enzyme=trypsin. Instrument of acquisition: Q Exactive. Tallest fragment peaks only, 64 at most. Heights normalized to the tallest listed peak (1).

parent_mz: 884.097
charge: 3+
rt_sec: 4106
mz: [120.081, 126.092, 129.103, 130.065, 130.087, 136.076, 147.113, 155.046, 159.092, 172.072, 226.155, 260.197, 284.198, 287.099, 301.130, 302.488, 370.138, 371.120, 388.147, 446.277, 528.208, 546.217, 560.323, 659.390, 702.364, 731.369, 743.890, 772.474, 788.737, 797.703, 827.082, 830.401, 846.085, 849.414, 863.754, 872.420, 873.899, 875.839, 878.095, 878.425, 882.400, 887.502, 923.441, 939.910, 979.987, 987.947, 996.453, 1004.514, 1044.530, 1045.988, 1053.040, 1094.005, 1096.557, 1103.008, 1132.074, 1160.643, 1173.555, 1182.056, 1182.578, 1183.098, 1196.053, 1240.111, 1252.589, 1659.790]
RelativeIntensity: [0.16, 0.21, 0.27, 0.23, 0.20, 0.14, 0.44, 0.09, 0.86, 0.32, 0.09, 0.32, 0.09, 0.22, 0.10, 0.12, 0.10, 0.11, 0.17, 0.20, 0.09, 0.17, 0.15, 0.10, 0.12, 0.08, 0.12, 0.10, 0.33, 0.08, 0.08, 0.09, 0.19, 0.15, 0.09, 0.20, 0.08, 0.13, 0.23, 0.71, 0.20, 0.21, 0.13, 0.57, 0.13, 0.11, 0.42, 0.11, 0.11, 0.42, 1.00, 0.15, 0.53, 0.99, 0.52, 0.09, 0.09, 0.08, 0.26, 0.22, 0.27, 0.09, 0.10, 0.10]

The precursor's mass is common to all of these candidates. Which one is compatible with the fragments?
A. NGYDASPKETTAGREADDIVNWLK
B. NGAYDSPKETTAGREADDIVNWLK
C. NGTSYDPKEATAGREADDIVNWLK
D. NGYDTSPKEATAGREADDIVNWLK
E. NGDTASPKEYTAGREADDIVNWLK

Option E.

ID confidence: 99%
Ions assigned: 129.103 y1-H2O | 130.087 y1-NH3 | 136.076 Imm-Y | 147.113 y1 | 155.046 b2-NH3 | 159.092 Imm-W | 172.072 b2 | 226.155 internal PK | 260.197 y2 | 287.099 b3 | 301.130 internal NW | 370.138 b4-H2O | 371.120 b4-NH3 | 388.147 b4 | 446.277 y3 | 528.208 b6-H2O | 546.217 b6 | 560.323 y4 | 659.390 y5 | 743.890 y13 2+ | 772.474 y6 | 788.737 y21 3+ | 827.082 y22 3+ | 846.085 y23 3+ | 878.095 precursor-H2O 3+ | 878.425 precursor-NH3 3+ | 882.400 b17 2+ | 887.502 y7 | 939.910 b18 2+ | 987.947 b19-NH3 2+ | 996.453 b19 2+ | 1004.514 y17 2+ | 1044.530 y18-NH3 2+ | 1045.988 b20 2+ | 1053.040 y18 2+ | 1094.005 b21-H2O 2+ | 1096.557 y19 2+ | 1103.008 b21 2+ | 1132.074 y20 2+ | 1196.053 b22 2+ | 1240.111 y22 2+ | 1252.589 b23 2+